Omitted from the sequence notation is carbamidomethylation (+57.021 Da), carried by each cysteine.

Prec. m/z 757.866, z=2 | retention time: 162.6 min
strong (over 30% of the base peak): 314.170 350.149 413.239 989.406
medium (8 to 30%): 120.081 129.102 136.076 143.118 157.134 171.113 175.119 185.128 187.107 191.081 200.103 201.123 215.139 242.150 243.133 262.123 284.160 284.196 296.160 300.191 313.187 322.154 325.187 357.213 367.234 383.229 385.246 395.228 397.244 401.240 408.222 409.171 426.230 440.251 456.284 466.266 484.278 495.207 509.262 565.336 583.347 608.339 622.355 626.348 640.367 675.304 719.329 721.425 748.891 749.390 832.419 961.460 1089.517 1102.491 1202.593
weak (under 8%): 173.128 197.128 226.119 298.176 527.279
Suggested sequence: EIAVLPGCPWCGR, 99%
Explained intensity: 35% | Backbone bonds with an ion: 6 of 12 | Observed mass: 1513.717 Da | Termini: one end was not made by the enzyme | Stretches of unproven order: E1-I2, P6-C8, P9-G12
Fragment ions: y1 +R = 175.12 | y5 = 675.30 | y8 +PGC = 989.41 | y8(2+) = 495.21 | y9 +L = 1102.49 | b2 +EI = 243.13 | b3 +A = 314.17 | b4 +V = 413.24 | b3-H2O = 296.16 | b4-H2O = 395.23 | a2 = 215.14 | a4 = 385.25 | internal IAV = 284.20 | internal VLPG = 367.23

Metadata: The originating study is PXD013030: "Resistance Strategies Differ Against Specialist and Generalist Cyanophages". Cleavage enzyme: trypsin. Instrument and fragmentation method: Q Exactive, HCD.